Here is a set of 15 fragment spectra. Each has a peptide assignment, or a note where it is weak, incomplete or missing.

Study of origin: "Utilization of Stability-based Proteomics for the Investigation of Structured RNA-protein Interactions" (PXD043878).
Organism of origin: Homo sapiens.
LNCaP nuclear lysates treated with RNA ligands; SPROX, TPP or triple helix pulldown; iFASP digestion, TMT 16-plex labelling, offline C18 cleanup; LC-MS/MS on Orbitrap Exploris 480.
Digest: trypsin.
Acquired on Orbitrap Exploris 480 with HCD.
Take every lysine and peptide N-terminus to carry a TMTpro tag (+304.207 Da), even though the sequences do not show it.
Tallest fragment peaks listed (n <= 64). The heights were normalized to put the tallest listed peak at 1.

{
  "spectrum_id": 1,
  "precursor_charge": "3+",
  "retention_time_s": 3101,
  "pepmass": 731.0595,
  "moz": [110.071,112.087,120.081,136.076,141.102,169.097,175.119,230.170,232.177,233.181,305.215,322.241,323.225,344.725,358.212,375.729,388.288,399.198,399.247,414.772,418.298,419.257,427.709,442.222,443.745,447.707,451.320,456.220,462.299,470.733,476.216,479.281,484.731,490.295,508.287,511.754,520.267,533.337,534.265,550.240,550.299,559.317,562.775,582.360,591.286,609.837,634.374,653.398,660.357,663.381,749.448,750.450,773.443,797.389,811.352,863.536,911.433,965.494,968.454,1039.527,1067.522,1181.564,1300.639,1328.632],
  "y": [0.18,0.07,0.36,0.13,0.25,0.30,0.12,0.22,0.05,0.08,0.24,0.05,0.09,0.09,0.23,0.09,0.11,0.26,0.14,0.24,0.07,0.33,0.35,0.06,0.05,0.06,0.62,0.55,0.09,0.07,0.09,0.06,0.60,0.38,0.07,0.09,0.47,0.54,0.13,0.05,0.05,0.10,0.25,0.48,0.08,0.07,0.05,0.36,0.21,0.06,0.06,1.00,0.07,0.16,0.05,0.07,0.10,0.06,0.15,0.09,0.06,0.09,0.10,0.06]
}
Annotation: y1 at 451.32, y2 at 582.36, y3 at 653.40, y4 at 750.45, y4(2+) at 375.73, y5 at 863.54, b1 at 419.26, b2 at 490.30, b4 at 797.39, b4(2+) at 399.20, b5(2+) at 427.71, b6 at 911.43, b6(2+) at 456.22, b7 at 968.45, b7(2+) at 484.73, b8 at 1067.52, b8(2+) at 534.27, b9(2+) at 562.78, b10 at 1181.56, b10(2+) at 591.29, b11 at 1328.63, b6-NH3(2+) at 447.71, b7-NH3(2+) at 476.22, a2 at 462.30, a8 at 1039.53, a11 at 1300.64, int PA-CO at 141.10, int PA at 169.10, int FLP at 358.21, immonium R-NH3 at 112.09, immonium F at 120.08, whole tag at 305.22
Likeliest peptide: NAC(+47.98)RGGGVGGFLPAMK (good)
Explained intensity: 68%
Bonds covered: 14 of 15

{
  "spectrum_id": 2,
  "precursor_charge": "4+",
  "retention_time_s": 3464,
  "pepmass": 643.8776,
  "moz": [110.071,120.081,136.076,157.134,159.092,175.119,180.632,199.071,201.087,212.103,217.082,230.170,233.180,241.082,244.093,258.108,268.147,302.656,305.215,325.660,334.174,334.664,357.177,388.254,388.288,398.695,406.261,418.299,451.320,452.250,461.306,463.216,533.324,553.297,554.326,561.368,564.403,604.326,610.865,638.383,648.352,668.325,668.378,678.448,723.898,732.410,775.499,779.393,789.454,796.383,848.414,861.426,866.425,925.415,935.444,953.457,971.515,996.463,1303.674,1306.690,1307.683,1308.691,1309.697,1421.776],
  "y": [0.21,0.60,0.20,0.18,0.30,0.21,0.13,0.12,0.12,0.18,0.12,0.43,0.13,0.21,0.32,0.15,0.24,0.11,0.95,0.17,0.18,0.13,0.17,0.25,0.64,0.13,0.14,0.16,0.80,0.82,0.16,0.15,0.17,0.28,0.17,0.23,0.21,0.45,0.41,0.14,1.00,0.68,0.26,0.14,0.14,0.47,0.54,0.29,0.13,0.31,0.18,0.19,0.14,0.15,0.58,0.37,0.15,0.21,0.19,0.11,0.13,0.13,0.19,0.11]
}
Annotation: y1 at 451.32, y2 at 564.40, y3 at 678.45, y4 at 775.50, y4(2+) at 388.25, b1 at 418.30, b2 at 533.32, b3 at 648.35, b4 at 779.39, b5 at 866.43, b6 at 953.46, b5-H2O at 848.41, b6-H2O at 935.44, whole tag at 305.22
Likeliest peptide: LDDMSSIVQKAPNLK as its M+1 isotope (good) or LDDMSSIVQ(+0.98)KAPNLK (speculative)
Explained intensity: 33%
Bonds covered: 10 of 14

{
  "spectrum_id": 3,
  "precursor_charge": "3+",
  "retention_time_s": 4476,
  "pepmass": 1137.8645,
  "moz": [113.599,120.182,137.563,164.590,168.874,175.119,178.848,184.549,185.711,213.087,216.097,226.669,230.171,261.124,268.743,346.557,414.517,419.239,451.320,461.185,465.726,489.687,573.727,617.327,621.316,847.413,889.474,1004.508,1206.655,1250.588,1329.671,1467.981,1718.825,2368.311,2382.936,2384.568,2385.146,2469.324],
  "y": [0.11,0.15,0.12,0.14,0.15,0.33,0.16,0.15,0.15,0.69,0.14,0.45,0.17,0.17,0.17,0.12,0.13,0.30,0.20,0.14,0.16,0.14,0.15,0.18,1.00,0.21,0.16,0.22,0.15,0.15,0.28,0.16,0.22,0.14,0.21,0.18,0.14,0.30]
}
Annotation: y1 at 175.12, y3 at 419.24, y7 at 889.47, y8 at 1004.51, y11 at 1329.67, y14 at 1718.83, b3 at 621.32, b5 at 847.41, b9 at 1250.59
Likeliest peptide: NSDPETQSSMPDVPYEPDLDIEIDFPR as its M+1 isotope (good)
Explained intensity: 35%
Bonds covered: 9 of 26

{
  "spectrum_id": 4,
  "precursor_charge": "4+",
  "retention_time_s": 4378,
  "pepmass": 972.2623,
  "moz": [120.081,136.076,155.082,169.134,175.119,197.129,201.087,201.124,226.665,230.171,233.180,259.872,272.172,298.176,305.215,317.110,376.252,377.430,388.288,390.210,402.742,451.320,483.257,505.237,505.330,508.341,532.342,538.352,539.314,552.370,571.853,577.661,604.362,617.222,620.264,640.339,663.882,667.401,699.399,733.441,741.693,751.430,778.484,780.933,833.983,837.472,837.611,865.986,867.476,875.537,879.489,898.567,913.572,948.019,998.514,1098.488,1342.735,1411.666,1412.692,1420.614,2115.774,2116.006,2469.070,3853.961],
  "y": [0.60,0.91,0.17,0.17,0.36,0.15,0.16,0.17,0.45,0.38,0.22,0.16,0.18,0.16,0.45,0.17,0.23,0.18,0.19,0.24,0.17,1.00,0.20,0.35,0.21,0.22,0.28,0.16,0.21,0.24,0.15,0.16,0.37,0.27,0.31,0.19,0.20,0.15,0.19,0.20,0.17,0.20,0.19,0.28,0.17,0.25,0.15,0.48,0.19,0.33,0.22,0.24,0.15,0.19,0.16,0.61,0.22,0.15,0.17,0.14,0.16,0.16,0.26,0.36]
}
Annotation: y1 at 175.12, y3 at 390.21, y4 at 505.24, y5 at 620.26, y9 at 1098.49, b6(2+) at 663.88, b7(2+) at 699.40, b8(2+) at 780.93, b9(2+) at 837.47, b10(2+) at 865.99, int PVT at 298.18, int PVTNA at 483.26, immonium F at 120.08, immonium Y at 136.08, whole tag at 305.22
Likeliest peptide: M(+15.99)KEIAEAYLGYPVTNAVITVPAYFN(+0.98)DSQR (good)
Explained intensity: 34%
Bonds covered: 10 of 28

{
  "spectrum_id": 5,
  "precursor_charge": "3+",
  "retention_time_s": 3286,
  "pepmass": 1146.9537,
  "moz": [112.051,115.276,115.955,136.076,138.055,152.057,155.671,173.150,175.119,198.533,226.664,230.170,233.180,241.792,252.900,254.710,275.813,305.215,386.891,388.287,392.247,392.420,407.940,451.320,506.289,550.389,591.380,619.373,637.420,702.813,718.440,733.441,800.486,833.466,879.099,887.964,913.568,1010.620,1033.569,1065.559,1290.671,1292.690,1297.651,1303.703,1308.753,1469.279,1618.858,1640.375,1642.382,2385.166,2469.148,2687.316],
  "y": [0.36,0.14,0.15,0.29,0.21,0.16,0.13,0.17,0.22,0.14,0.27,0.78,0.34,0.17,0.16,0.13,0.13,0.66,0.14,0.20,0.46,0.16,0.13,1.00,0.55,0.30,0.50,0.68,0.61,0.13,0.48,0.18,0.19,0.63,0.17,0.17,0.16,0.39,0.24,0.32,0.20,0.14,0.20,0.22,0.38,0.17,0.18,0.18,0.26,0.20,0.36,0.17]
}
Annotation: y1 at 451.32, y2 at 550.39, y3 at 637.42, y4 at 800.49, y5 at 913.57, y6 at 1010.62, y9 at 1308.75, b1 at 392.25, b2 at 506.29, b3 at 619.37, b4 at 718.44, b5 at 833.47, b9 at 1290.67, b16(2+) at 1065.56, a3 at 591.38, immonium Y at 136.08, whole tag at 305.22
Likeliest peptide: SNLVDNTNQVEVLQRDPNSPLYSVK as its M+1 isotope (good)
Explained intensity: 52%
Bonds covered: 13 of 24

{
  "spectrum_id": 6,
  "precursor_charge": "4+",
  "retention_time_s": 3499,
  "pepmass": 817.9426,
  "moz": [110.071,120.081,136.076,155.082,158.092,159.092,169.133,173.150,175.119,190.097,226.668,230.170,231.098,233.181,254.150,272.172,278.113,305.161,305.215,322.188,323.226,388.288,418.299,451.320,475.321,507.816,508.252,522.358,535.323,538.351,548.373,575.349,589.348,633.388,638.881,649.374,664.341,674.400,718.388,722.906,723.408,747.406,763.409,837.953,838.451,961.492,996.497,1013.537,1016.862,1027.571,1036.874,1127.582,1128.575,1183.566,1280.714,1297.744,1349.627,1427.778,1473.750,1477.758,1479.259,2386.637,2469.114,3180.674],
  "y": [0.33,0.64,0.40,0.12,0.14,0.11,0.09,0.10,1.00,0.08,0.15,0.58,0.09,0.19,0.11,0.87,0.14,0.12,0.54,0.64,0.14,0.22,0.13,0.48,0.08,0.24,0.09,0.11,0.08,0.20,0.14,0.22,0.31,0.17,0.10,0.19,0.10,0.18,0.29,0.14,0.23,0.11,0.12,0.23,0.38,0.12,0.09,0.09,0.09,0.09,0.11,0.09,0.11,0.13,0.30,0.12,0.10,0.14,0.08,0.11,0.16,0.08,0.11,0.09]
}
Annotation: y1 at 175.12, y2 at 322.19, y4 at 508.25, y6 at 718.39, y12 at 1297.74, y12(2+) at 649.37, y13(2+) at 722.91, y15(2+) at 837.95, y18(2+) at 996.50, b3(2+) at 507.82, b4(2+) at 589.35, b5(2+) at 638.88, b6(2+) at 674.40, y1-NH3 at 158.09, y2-NH3 at 305.16, y9-NH3 at 1027.57, y12-NH3 at 1280.71, y13-NH3 at 1427.78, int PG at 155.08, int TE at 231.10, int PGV at 254.15, int YN at 278.11, immonium F at 120.08, immonium Y at 136.08, whole tag at 305.22, y13(2+) iso1 at 723.41, y15(2+) iso1 at 838.45
Likeliest peptide: KYNYVAMDTEFPGVVARPIGEFR as its M+1 isotope (firm)
Explained intensity: 53%
Bonds covered: 11 of 22

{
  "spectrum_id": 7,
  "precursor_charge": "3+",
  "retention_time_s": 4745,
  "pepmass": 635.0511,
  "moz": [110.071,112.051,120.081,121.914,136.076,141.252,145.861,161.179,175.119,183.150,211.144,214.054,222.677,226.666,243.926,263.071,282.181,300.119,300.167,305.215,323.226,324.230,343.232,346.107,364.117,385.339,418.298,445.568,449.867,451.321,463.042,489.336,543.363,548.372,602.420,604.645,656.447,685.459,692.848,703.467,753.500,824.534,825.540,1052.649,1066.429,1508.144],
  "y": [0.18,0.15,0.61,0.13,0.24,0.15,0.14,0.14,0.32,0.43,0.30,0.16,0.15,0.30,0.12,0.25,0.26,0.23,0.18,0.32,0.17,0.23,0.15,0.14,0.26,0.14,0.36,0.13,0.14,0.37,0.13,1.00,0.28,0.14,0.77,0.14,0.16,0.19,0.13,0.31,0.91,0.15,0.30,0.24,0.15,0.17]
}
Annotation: y1 at 175.12, y5 at 543.36, y6 at 656.45, y7 at 753.50, y8 at 824.53, y10 at 1052.65, b1 at 418.30, b2 at 489.34, b3 at 602.42, b4 at 703.47, y3-NH3 at 300.17, b4-H2O at 685.46, int PL-CO at 183.15, int PL at 211.14, int M(+15.99)D at 263.07, int LAP at 282.18, int PLL at 324.23, int TM(+15.99)D-H2O at 346.11, int TM(+15.99)D at 364.12, whole tag at 305.22, y8 iso1 at 825.54
Likeliest peptide: LALTM(+15.99)DLAPLLLAAR as its M+1 isotope (firm)
Explained intensity: 61%
Bonds covered: 10 of 14

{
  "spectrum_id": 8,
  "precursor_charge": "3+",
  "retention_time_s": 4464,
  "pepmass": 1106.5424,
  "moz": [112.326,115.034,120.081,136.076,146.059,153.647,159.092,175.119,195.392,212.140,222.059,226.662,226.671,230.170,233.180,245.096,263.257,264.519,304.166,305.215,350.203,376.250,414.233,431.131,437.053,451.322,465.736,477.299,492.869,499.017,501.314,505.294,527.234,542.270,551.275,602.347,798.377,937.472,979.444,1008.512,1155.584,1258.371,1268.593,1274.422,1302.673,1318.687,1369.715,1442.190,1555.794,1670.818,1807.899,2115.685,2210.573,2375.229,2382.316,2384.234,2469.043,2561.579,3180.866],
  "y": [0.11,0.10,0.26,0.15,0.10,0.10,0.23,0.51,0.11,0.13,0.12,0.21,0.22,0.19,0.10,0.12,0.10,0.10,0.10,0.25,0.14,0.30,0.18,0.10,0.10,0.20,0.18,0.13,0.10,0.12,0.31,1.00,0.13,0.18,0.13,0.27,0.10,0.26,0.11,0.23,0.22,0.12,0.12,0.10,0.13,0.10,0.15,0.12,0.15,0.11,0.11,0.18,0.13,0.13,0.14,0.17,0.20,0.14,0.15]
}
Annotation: y1 at 175.12, y4 at 501.31, y8 at 937.47, y9 at 1008.51, y10 at 1155.58, y12 at 1369.72, y14 at 1555.79, y15 at 1670.82, b1 at 376.25, b2 at 505.29, b3 at 602.35, b10 at 1302.67, a2 at 477.30, immonium F at 120.08, immonium Y at 136.08, immonium W at 159.09, whole tag at 305.22
Likeliest peptide: AEPPQCTSLAWSADGQ(+0.98)TLFAGYTDNLVR as its M+1 isotope (fair) or AEPPQCTSLAWSADGQTLFAGYTDNLVR as its M+2 isotope (speculative)

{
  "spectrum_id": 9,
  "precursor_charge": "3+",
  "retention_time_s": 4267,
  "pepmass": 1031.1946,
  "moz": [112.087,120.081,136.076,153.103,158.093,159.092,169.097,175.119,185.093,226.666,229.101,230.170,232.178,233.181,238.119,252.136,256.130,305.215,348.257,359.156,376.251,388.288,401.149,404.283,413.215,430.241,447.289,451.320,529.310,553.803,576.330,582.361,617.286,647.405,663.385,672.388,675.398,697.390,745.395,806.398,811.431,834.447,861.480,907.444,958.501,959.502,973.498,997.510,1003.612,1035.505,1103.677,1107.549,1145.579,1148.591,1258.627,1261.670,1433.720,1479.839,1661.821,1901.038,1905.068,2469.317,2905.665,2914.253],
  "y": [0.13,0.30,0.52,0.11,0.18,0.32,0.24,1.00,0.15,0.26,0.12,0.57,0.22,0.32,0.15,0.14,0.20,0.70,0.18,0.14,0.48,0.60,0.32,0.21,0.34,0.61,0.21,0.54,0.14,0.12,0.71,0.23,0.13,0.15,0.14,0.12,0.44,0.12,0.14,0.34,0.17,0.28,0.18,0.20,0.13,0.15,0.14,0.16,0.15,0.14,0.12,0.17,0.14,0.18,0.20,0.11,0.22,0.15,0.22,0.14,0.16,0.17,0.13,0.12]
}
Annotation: y1 at 175.12, y4 at 430.24, y5 at 529.31, y8 at 834.45, y9 at 997.51, y11 at 1258.63, b1 at 376.25, b2 at 447.29, b3 at 576.33, b4 at 675.40, b5 at 861.48, b7 at 1107.55, b11(2+) at 973.50, y1-NH3 at 158.09, y4-NH3 at 413.22, a1 at 348.26, a4 at 647.41, int PS at 185.09, int PSA-H2O at 238.12, int PSA at 256.13, immonium R-NH3 at 112.09, immonium F at 120.08, immonium Y at 136.08, immonium W at 159.09, whole tag at 305.22
Likeliest peptide: AAEVWMDEYKNFYYAAVPSAR as its M+2 isotope (firm)
Explained intensity: 50%
Bonds covered: 13 of 20

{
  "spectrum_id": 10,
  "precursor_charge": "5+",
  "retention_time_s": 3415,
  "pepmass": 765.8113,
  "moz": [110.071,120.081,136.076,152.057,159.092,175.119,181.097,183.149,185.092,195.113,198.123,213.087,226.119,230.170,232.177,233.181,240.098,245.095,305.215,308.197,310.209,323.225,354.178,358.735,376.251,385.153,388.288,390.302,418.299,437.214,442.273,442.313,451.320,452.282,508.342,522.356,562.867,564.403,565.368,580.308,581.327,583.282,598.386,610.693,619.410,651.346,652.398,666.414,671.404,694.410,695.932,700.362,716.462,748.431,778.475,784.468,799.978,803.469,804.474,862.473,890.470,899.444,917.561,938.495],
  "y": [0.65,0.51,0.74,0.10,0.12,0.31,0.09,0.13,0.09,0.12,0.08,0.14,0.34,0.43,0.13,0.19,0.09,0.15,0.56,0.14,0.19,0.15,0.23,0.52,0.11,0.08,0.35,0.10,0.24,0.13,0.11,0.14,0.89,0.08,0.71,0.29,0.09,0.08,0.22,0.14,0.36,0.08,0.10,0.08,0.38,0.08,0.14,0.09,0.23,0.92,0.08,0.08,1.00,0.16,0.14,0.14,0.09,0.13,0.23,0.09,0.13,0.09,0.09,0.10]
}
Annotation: y1 at 451.32, y2 at 508.34, y3 at 671.40, b1 at 418.30, b2 at 565.37, b5 at 778.48, b9(2+) at 784.47, b17(3+) at 862.47, a1 at 390.30, immonium H at 110.07, immonium F at 120.08, immonium Y at 136.08, whole tag at 305.22
Likeliest peptide: IFVGGIKEDTEEHHLRDYFEQYGK as its M+2 isotope (fair)

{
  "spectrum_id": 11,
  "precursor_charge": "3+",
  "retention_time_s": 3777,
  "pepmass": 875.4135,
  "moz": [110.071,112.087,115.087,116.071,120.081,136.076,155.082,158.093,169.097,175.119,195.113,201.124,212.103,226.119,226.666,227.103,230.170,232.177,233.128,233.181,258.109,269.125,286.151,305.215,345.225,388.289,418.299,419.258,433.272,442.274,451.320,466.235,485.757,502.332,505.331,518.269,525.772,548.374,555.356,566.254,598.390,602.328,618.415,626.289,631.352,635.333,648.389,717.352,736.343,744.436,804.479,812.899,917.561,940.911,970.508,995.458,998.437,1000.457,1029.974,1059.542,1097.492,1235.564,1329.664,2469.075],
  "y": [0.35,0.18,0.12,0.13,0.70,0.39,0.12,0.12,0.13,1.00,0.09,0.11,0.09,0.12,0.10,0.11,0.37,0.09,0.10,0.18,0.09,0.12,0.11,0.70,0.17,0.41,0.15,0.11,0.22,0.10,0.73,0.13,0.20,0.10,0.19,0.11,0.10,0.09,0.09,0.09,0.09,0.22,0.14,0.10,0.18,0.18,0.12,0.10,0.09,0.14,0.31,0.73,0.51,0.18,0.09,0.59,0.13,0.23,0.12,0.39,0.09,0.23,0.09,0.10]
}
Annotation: y1 at 175.12, y5 at 518.27, y6 at 631.35, y7 at 744.44, y10 at 1059.54, y14(2+) at 812.90, y17(2+) at 995.46, b1 at 433.27, b3 at 635.33, b6 at 1000.46, b13(2+) at 940.91, y1-NH3 at 158.09, y2-NH3 at 286.15, y12-NH3 at 1329.66, int MFMR at 566.25, immonium R-NH3 at 112.09, immonium F at 120.08, immonium Y at 136.08, whole tag at 305.22
Likeliest peptide: QSN(+0.98)SYDMFMRGEEILSGAQR (good)
Explained intensity: 46%
Bonds covered: 8 of 19

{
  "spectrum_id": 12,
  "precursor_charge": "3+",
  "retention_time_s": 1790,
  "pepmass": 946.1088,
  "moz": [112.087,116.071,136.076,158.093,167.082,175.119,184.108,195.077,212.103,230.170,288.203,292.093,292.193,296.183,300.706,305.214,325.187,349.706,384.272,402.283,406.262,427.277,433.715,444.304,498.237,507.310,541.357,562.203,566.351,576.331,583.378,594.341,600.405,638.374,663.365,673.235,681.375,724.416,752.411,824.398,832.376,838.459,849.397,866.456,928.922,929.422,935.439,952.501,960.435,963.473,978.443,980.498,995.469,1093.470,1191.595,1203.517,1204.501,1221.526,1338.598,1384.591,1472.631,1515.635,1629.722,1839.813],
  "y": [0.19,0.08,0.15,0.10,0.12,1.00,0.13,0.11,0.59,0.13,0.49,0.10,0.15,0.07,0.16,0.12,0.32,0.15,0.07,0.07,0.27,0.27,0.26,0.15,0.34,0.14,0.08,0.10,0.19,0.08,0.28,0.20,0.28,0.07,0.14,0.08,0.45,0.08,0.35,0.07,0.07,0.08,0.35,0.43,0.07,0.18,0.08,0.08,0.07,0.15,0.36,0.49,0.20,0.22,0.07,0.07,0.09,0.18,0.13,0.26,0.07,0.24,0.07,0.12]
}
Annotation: y1 at 175.12, y2 at 288.20, y3 at 444.30, y4 at 600.41, y4(2+) at 300.71, y6(2+) at 433.72, y7 at 995.47, y7(2+) at 498.24, y14(2+) at 928.92, b1 at 406.26, b2 at 507.31, b3 at 594.34, b4 at 681.38, b5 at 752.41, b6 at 866.46, b7 at 980.50, b9 at 1191.60, y1-NH3 at 158.09, y3-NH3 at 427.28, y4-NH3 at 583.38, y4-NH3(2+) at 292.19, y5-NH3(2+) at 349.71, y6-NH3 at 849.40, y7-NH3 at 978.44, y8-NH3 at 1093.47, y9-NH3 at 1221.53, y10-NH3 at 1384.59, y11-NH3 at 1515.64, y14-NH3 at 1839.81, b3-H2O at 576.33, b4-H2O at 663.37, b7-NH3 at 963.47, a3 at 566.35, a5 at 724.42, a6 at 838.46, a7 at 952.50, int NP-CO at 184.11, int NP at 212.10, int PNL at 325.19, immonium R-NH3 at 112.09, immonium Y at 136.08, whole tag at 305.21
Likeliest peptide: TTSSANNPNLMYQDEC(+47.98)DRRLR (good)
Explained intensity: 84%
Bonds covered: 14 of 20

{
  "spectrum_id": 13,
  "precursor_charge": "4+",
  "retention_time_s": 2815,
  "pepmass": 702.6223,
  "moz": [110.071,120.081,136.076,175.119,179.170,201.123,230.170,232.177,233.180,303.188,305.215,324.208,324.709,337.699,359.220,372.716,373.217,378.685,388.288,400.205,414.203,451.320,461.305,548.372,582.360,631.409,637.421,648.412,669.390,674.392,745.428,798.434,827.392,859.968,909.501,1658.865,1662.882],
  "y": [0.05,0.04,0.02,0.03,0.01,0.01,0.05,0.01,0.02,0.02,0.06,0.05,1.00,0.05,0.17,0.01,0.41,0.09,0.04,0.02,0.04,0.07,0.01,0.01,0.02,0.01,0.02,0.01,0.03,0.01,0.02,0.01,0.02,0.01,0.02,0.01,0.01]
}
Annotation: y1 at 451.32, y2 at 582.36, y3 at 669.39, y4 at 798.43, b3(2+) at 303.19, b4(2+) at 378.69, b5 at 827.39, b5(2+) at 414.20, immonium F at 120.08, whole tag at 305.22
Likeliest peptide: SRGC(+47.98)AVVEFKM(+15.99)EESMK (tentative)

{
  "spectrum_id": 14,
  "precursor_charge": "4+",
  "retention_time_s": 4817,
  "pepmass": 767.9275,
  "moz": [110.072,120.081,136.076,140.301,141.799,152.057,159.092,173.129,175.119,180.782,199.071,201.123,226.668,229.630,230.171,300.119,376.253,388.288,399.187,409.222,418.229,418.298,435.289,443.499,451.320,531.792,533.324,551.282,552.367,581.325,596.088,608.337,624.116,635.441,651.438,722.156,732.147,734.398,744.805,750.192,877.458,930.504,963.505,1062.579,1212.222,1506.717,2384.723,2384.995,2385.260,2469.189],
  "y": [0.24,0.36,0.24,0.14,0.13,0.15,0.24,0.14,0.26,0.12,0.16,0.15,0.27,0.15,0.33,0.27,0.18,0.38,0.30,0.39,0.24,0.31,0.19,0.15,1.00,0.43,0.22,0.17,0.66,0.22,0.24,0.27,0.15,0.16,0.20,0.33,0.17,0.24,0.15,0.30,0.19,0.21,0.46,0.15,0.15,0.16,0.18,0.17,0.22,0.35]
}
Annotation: y1 at 451.32, y2 at 552.37, y3 at 651.44, b1 at 418.30, b2 at 533.32, b4 at 734.40, b6 at 963.51, b7 at 1062.58, int PSD at 300.12, int PSDV at 399.19
Likeliest peptide: LN(+0.98)SNTQVVLLSATMPSDVLEVTK (good)
Explained intensity: 30%
Bonds covered: 8 of 22

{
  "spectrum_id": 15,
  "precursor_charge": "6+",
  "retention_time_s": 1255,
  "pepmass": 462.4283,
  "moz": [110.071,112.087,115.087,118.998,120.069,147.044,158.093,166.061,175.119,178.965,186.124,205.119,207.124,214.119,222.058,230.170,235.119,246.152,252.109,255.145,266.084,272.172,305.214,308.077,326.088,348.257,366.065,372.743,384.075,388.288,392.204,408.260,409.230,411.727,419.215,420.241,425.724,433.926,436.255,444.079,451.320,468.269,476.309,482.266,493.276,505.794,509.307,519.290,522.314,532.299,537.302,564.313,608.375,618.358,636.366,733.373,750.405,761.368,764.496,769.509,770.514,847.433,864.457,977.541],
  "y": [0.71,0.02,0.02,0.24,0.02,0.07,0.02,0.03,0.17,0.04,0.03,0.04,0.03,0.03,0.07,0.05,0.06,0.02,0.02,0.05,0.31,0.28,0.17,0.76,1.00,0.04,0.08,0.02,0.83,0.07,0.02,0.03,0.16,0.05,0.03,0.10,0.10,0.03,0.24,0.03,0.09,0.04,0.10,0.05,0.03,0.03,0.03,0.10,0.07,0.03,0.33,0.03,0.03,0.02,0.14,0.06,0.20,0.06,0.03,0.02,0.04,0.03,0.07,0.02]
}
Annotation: y1 at 451.32, y3(2+) at 372.74, y5(2+) at 505.79, b1 at 420.24, b3(2+) at 476.31, immonium H at 110.07, immonium R-NH3 at 112.09, whole tag at 305.21
Likeliest peptide: DVKPHN(+0.98)VMIDHEHRK as its M+1 isotope (speculative) or DVKPHNVMIDHEHRK as its M+2 isotope (speculative)